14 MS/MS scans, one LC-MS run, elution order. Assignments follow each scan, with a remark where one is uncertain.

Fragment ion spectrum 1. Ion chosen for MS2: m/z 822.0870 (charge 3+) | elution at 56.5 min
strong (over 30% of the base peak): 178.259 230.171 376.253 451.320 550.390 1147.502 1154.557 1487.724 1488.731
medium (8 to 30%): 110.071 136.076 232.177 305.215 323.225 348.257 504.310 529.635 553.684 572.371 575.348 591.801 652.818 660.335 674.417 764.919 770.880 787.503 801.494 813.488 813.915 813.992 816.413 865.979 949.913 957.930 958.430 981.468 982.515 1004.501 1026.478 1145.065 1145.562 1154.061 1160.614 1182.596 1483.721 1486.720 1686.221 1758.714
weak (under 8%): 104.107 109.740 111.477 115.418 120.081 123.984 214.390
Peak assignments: 451.320 [y1 +K(tmtpro)]; 550.390 [y2 +V]; 982.515 [y6]; 376.253 [b1 +(tmtpro)-A]; 504.310 [b2 +Q]; 575.348 [b3 +A]; 674.417 [b4 +V]; 787.503 [b5 +L]; 1182.596 [b8 +E(na)ED]; 660.335 [b9 2+ +H]; 957.930 [b14 2+]; 348.257 [a1]; 816.413 [prec-NH3 3+]; 110.071 [immonium H]; 136.076 [immonium Y]; 305.215 [cleaved tag]; 958.430 [b14 2+ M+1]
Call: (tmtpro)-AQAVLEEDHYGMEDVK(tmtpro) with a sodium ion in place of a proton (+21.982 Da); the site is not settled (high, 90%)

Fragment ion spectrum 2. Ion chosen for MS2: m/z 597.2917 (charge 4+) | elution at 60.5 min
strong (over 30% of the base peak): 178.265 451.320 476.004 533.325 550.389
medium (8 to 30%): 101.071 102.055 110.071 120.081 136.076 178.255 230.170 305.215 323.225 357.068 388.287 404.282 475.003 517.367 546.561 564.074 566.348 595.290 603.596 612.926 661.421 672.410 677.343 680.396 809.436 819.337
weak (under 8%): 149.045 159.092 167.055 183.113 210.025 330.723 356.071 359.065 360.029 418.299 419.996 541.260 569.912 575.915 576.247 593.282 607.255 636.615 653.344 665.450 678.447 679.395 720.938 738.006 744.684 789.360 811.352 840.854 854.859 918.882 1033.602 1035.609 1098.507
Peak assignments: 451.320 [y1 +K(tmtpro)]; 550.389 [y2 +V]; 678.447 [y3 +Q]; 595.290 [y8 2+]; 789.360 [y11 2+ +C(cam)EV]; 404.282 [b1 +(tmtpro)-V]; 533.325 [b2 +E]; 680.396 [b3 +F]; 809.436 [b4 +E]; 1098.507 [b6 +C(cam)E]; 661.421 [y3-NH3]; 101.071 [immonium Q]; 102.055 [immonium E]; 120.081 [immonium F]; 305.215 [cleaved tag]
Call: (tmtpro)-VEFEC(cam)EVSEEGAQVK(tmtpro) and a calcium ion in place of two protons (+37.947 Da), position not fixed by the fragments (high, 90%)

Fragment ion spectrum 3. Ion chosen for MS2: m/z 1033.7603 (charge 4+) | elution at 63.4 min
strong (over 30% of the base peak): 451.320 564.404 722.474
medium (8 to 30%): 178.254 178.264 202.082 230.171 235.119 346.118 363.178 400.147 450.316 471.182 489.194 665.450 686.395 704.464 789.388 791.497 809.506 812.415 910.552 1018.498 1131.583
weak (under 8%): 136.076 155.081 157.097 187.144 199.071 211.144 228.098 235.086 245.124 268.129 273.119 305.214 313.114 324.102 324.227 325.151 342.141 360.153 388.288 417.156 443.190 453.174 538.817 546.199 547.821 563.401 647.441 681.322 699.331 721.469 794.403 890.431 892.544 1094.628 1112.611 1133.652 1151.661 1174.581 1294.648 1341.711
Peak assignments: 451.320 [y1 +K(tmtpro)]; 564.404 [y2 +L]; 665.450 [y3 +T]; 722.474 [y4 +G]; 809.506 [y5 +S]; 910.552 [y6 +T]; 1094.628 [y8 +PS]; 547.821 [y8 2+]; 1151.661 [y9 +G]; 202.082 [b3 +SGG]; 273.119 [b4 +A]; 360.153 [b5 +S]; 489.194 [b6 +E]; 699.331 [b8 +PL]; 812.415 [b9 +L]; 1174.581 [b12 +PHQ]; 647.441 [y3-H2O]; 324.227 [y3-H2O 2+]; 704.464 [y4-H2O]; 791.497 [y5-H2O]; 892.544 [y6-H2O]; 538.817 [y8-H2O 2+]; 1133.652 [y9-H2O]; 342.141 [b5-H2O]; 471.182 [b6-H2O]; 681.322 [b8-H2O]; 794.403 [b9-H2O]; 245.124 [a4]; 155.081 [internal-GP]; 211.144 [internal-PL]; 235.119 [internal-PH]; 324.102 [internal-YC(cam)]; 346.118 [internal-C(cam)GQ]; 363.178 [internal-PHQ]; 417.156 [internal-C(cam)GQA]; 686.395 [internal-PLLPHQ]; 136.076 [immonium Y]; 305.214 [cleaved tag]
Call: SGGASEPLLPHQPSLETQLYC(cam)GQAEGGSEGPSTSGTLK(tmtpro) (high, 90%)

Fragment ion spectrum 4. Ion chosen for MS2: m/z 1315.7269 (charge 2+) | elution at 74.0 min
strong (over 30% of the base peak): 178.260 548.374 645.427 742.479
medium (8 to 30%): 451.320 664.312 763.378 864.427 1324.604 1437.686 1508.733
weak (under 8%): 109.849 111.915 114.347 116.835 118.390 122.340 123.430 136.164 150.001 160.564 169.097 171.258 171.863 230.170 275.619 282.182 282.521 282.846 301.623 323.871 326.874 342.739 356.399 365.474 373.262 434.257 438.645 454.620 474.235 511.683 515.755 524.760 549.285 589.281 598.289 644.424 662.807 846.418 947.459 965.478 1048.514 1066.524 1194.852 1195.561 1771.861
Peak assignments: 451.320 [y1 +K(tmtpro)]; 548.374 [y2 +P]; 645.427 [y3 +P]; 742.479 [y4 +P]; 434.257 [b1 +(tmtpro)-E]; 549.285 [b2 +D]; 664.312 [b3 +D]; 763.378 [b4 +V]; 864.427 [b5 +T]; 965.478 [b6 +T]; 1066.524 [b7 +T]; 1195.561 [b8 +E]; 1324.604 [b9 +E]; 1437.686 [b10 +L]; 1508.733 [b11 +A]; 846.418 [b5-H2O]; 947.459 [b6-H2O]; 1048.514 [b7-H2O]; 169.097 [internal-AP]; 282.182 [internal-LAP]
Call: (tmtpro)-EDDVTTTEELAPALVPPPK(tmtpro) (very high, 99%)

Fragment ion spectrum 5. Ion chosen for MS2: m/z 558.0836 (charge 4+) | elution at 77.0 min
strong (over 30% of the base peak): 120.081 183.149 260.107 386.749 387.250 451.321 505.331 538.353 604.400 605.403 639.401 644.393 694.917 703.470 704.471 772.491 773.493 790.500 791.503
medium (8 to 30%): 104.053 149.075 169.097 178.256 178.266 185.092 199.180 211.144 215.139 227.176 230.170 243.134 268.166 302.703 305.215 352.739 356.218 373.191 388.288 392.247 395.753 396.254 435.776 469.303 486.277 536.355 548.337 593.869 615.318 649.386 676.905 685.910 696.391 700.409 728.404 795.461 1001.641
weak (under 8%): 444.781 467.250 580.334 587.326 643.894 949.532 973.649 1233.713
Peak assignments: 451.321 [y1 +K(tmtpro)]; 538.353 [y2 +S]; 639.401 [y3 +T]; 536.355 [y4 2+ +K(tmtpro)]; 593.869 [y5 2+ +D]; 644.393 [y6 2+ +T]; 694.917 [y7 2+ +T]; 260.107 [b2 +MQ]; 373.191 [b3 +L]; 486.277 [b4 +L]; 615.318 [b5 +E]; 728.404 [b6 +I]; 685.910 [y7-H2O 2+]; 587.326 [a5]; 700.409 [a6]; 356.218 [internal-LLE]; 469.303 [internal-LLEI]; 649.386 [internal-TDK(tmtpro)]; 104.053 [immonium M]; 305.215 [cleaved tag]
Call: MQLLEIITTDK(tmtpro)TSK(tmtpro) (very high, 99%)

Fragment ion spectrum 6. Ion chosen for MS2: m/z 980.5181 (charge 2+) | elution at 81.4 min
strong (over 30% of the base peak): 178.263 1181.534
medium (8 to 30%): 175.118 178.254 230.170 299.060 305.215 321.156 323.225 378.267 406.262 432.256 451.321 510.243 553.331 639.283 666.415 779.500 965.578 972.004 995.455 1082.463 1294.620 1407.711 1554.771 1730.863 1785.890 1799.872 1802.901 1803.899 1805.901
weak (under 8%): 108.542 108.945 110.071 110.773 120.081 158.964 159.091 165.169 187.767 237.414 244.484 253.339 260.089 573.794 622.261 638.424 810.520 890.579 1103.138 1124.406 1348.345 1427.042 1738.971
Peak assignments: 175.118 [y1 +R]; 510.243 [y4 +D(-h2o)HT]; 639.283 [y5 +E]; 995.455 [y8 +INE]; 1181.534 [y9 +W]; 1294.620 [y10 +I]; 1407.711 [y11 +L]; 1554.771 [y12 +F]; 406.262 [b1 +(tmtpro)-T]; 553.331 [b2 +F]; 666.415 [b3 +L]; 779.500 [b4 +I]; 965.578 [b5 +W]; 622.261 [y5-NH3]; 378.267 [a1]; 638.424 [a3]; 972.004 [prec-NH3 2+]; 110.071 [immonium H]; 120.081 [immonium F]; 159.091 [immonium W]; 305.215 [cleaved tag]
Call: (tmtpro)-TFLIWINEED(-h2o)HTR (low, 55%); else (tmtpro)-TFLIWINEEDHT(-h2o)R (very low, 30%)
Positional isomers that this scan does not fully resolve.

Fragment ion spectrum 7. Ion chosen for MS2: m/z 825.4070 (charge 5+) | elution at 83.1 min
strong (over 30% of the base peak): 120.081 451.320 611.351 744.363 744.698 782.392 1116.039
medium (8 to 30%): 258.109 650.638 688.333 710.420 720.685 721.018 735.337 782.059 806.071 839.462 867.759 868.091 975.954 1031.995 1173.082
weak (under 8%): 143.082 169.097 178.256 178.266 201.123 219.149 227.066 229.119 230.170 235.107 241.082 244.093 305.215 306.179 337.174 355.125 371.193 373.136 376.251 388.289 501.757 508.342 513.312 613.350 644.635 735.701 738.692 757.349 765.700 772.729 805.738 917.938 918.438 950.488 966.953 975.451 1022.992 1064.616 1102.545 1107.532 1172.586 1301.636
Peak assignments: 451.320 [y1 +K(tmtpro)]; 611.351 [y2 +C(cam)]; 306.179 [y2 2+]; 710.420 [y3 +V]; 839.462 [y4 +E]; 376.251 [b1 +(tmtpro)-A]; 513.312 [b2 +H]; 337.174 [b3 2+ +C(cam)]; 501.757 [b6 2+ +LSE]; 765.700 [b18 3+]; 950.488 [y5-NH3]; 258.109 [internal-AAD]; 355.125 [internal-EDQ-H2O]; 371.193 [internal-IAAD]; 373.136 [internal-EDQ]; 120.081 [immonium F]; 305.215 [cleaved tag]
Call: (tmtpro)-AHC(cam)LSEVEHDTM(ox)PADLPAIAADFVEDQEVC(cam)K(tmtpro) as its M+1 isotope (moderate, 70%); else (tmtpro)-AHC(cam)LSEVEH(ox)DTMPADLPAIAADFVEDQEVC(cam)K(tmtpro) as its M+1 isotope (very low, 10%)
Positional isomers that this scan does not fully resolve.

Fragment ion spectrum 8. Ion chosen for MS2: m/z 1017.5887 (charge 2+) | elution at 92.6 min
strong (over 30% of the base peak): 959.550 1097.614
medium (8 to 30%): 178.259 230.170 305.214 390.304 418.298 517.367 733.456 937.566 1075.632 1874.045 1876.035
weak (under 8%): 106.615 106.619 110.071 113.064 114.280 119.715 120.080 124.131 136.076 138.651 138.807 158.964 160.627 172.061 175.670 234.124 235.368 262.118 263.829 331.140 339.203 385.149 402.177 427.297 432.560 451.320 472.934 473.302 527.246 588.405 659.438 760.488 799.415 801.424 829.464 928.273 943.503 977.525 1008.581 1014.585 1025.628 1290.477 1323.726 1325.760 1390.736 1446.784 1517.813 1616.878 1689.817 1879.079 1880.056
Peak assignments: 451.320 [y1 +K(tmtpro)]; 959.550 [y5]; 1446.784 [y10]; 1517.813 [y11 +A]; 1616.878 [y12 +V]; 418.298 [b1 +(tmtpro)-I]; 517.367 [b2 +V]; 588.405 [b3 +A]; 659.438 [b4 +A]; 760.488 [b5 +T]; 1075.632 [b8 +LSD]; 390.304 [a1]; 1008.581 [prec-H2O 2+]; 120.080 [immonium F]; 305.214 [cleaved tag]
Call: (tmtpro)-IVAATLSDPELFK(tmtpro), carrying a sodium ion in place of a proton (+21.982 Da) at an undetermined site (high, 90%)

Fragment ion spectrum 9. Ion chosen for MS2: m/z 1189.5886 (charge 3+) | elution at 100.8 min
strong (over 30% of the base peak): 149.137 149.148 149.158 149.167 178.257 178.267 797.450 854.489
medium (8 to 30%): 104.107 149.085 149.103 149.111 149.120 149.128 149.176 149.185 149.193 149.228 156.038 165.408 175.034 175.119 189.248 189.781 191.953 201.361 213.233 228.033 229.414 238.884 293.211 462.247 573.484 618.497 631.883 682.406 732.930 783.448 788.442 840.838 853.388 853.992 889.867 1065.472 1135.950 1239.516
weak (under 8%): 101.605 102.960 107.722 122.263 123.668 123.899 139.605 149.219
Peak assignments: 175.119 [y1 +R]; 462.247 [y3 +TW]; 853.388 [y6 +FED]; 1065.472 [y8 +PD]; 631.883 [b9 2+]; 682.406 [b10 2+ +T]; 732.930 [b11 2+ +T]; 797.450 [b12 2+ +E]; 853.992 [b13 2+ +L]; 788.442 [b12-H2O 2+]; 854.489 [b13 2+ M+1]
Call: (tmtpro)-RAVLAGIYNTTELVMM(ox)QDSSPDFEDTWR as its M+1 isotope (low, 45%); else (tmtpro)-RAVLAGIYNTTELVM(ox)MQDSSPDFEDTWR as its M+1 isotope (low, 40%)
Positional isomers that this scan does not fully resolve.

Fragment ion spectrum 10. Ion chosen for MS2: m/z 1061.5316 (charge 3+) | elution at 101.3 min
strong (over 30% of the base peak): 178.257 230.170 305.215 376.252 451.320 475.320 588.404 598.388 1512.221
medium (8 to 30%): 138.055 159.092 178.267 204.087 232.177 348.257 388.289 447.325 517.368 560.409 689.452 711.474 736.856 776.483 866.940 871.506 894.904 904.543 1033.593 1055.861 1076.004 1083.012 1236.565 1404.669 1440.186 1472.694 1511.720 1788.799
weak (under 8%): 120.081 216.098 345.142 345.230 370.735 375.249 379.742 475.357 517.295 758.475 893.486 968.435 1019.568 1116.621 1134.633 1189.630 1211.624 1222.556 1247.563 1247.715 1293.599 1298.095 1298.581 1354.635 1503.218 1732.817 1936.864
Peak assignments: no ion series assigned
Call: no peptide assigned

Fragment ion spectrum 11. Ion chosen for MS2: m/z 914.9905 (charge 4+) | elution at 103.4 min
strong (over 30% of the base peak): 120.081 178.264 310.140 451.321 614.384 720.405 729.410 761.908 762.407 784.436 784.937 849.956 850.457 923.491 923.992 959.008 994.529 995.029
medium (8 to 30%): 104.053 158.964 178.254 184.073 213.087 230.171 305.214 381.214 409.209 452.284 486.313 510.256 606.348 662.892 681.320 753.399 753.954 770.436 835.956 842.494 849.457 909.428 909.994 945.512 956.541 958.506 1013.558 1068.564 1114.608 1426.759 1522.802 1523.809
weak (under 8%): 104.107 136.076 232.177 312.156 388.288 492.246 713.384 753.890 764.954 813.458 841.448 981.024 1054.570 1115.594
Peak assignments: 451.321 [y1 +K(tmtpro)]; 614.384 [y2 +Y]; 729.410 [y3 +D]; 842.494 [y4 +L]; 956.541 [y5 +N]; 1013.558 [y6 +G]; 1114.608 [y7 +T]; 713.384 [y10 2+ +PDV]; 1522.802 [y11 +P]; 761.908 [y11 2+]; 452.284 [b1 +(tmtpro)-F]; 486.313 [b3 2+ +SK(tmtpro)]; 606.348 [b5 2+ +E(-h2o)E]; 662.892 [b6 2+ +I]; 720.405 [b7 2+ +D]; 784.436 [b8 2+ +Q]; 849.956 [b9 2+ +M]; 923.491 [b10 2+ +F]; 959.008 [b11 2+ +A]; 994.529 [b12 2+ +A]; 753.399 [y11-NH3 2+]; 841.448 [b9-NH3 2+]; 213.087 [internal-PD]; 310.140 [internal-PPD]; 312.156 [internal-PDV]; 409.209 [internal-PPDV]; 510.256 [internal-PPDVT]; 104.053 [immonium M]; 120.081 [immonium F]; 136.076 [immonium Y]; 305.214 [cleaved tag]; 762.407 [y11 2+ M+1]; 784.937 [b8 2+ M+1]; 850.457 [b9 2+ M+1]; 923.992 [b10 2+ M+1]; 995.029 [b12 2+ M+1]; 1523.809 [y11 M+1]
Call: (tmtpro)-FSK(tmtpro)E(-h2o)EIDQMFAAFPPDVTGNLDYK(tmtpro) (low, 45%); else (tmtpro)-FSK(tmtpro)EE(-h2o)IDQMFAAFPPDVTGNLDYK(tmtpro) (low, 45%)
Positional isomers that this scan does not fully resolve.

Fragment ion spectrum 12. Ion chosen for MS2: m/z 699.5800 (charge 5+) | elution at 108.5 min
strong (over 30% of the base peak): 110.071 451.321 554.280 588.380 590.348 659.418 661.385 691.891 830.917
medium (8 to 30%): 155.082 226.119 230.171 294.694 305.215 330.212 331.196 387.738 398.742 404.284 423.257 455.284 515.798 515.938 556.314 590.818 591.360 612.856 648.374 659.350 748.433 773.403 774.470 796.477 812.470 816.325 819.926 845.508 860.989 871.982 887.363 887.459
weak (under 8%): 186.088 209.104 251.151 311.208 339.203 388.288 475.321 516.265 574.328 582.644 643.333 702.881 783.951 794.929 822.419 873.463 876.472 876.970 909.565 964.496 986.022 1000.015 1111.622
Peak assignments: no ion series assigned
Call: unassigned

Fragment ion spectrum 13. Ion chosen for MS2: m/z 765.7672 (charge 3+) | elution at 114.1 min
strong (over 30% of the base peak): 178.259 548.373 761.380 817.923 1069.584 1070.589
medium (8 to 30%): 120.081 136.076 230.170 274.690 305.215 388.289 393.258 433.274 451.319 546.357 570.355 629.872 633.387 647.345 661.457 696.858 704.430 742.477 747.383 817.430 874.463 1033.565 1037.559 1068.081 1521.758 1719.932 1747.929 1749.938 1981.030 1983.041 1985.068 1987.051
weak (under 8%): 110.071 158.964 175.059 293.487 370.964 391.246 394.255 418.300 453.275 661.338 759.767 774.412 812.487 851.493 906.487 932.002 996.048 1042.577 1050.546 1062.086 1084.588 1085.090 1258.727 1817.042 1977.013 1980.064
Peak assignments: 451.319 [y1 +K(tmtpro)]; 548.373 [y2 +P]; 274.690 [y2 2+]; 661.457 [y3 +L]; 1258.727 [y8]; 629.872 [y8 2+]; 1749.938 [y13]; 932.002 [y14 2+ +L]; 433.274 [b1 +(tmtpro)-Q]; 546.357 [b2 +L]; 633.387 [b3 +S]; 704.430 [b4 +A]; 851.493 [b5 +F]; 1037.559 [b7 +GE]; 1521.758 [b11]; 1747.929 [b13 +IL]; 1719.932 [a13]; 759.767 [prec-H2O 3+]; 120.081 [immonium F]; 136.076 [immonium Y]; 305.215 [cleaved tag]
Call: (tmtpro)-QLSAFGEYVAEILPK(tmtpro) and a sodium ion in place of a proton (+21.982 Da), position not fixed by the fragments (high, 90%)

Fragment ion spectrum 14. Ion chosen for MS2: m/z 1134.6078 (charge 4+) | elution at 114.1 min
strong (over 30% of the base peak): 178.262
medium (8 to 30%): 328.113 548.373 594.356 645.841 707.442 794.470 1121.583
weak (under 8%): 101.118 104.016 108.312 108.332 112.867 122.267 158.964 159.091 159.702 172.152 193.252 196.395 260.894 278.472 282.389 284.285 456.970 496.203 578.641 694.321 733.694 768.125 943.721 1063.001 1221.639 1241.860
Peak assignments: 548.373 [y2 +PK(tmtpro)]; 594.356 [b3 +(tmtpro)-AAF]; 707.442 [b4 +L]; 794.470 [b5 +S]; 1121.583 [b8 +PDD]; 328.113 [internal-PDD]; 496.203 [internal-PDDPA]; 159.091 [immonium W]
Call: (tmtpro)-AAFLSPDDPAVWAGLMAAC(cam)HADDK(tmtpro)LALLNNTQPK(tmtpro) as its M+1 isotope (low, 50%); else (tmtpro)-AAFLSPDDPAVWAGLMAAC(cam)HADDK(tmtpro)LALLNN(deam)TQPK(tmtpro) (very low, 5%)
Deamidation and a 13C precursor both add about 1 Da.

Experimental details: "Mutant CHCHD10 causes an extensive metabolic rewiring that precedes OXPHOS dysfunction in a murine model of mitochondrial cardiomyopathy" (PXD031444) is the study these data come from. Sample organism: Mus musculus. Conditions of this sample: material: heart. Peptides were produced with trypsin as the protease. Fragmentation: HCD; instrument: Orbitrap Fusion Lumos.